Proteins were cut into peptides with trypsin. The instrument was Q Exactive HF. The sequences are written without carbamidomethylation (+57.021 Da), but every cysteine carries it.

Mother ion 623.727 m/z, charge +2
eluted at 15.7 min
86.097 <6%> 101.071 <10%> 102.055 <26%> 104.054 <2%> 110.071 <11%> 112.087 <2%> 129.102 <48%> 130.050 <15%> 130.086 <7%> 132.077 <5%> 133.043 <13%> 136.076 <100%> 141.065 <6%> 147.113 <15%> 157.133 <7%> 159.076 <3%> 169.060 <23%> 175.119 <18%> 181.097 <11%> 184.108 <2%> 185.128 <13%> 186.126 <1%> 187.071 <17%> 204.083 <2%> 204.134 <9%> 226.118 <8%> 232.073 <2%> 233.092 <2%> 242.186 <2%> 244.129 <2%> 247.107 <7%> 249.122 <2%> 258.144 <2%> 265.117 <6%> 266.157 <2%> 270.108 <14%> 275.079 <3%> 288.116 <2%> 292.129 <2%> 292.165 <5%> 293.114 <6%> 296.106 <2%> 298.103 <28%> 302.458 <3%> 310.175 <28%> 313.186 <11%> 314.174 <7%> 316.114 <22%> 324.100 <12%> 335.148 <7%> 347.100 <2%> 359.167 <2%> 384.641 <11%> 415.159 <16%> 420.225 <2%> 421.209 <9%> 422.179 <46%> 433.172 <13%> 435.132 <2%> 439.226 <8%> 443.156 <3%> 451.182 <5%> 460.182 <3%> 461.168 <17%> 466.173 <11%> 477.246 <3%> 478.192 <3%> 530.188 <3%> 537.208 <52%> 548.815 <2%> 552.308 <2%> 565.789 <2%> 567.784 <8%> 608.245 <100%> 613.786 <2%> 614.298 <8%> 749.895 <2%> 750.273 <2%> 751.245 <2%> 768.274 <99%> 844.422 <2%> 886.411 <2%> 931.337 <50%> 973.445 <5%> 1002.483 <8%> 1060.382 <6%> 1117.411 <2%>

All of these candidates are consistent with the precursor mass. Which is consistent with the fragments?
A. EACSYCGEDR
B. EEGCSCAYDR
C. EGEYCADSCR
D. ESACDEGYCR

C
Tally of matched b and y ions: 2 for A, 5 for B, 13 for C and 4 for D.

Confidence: very high, 99%
Ions assigned: {"a1": 102.055, "immonium R-NH3": 112.087, "immonium C(cam)": 133.043, "immonium Y": 136.076, "a2": 159.076, "b2-H2O": 169.060, "y1": 175.119, "b2": 187.071, "int CA": 232.073, "int EY-CO": 265.117, "a3": 288.116, "int EY": 293.114, "int YC-CO": 296.106, "b3-H2O": 298.103, "b3": 316.114, "int YC": 324.100, "y2": 335.148, "int CAD": 347.100, "y6++": 384.641, "y3": 422.179, "b4-H2O": 461.168, "y7++": 466.173, "y4": 537.208, "y5": 608.245, "y6-NH3": 751.245, "y6": 768.274, "y7": 931.337, "y8": 1060.382, "y9": 1117.411}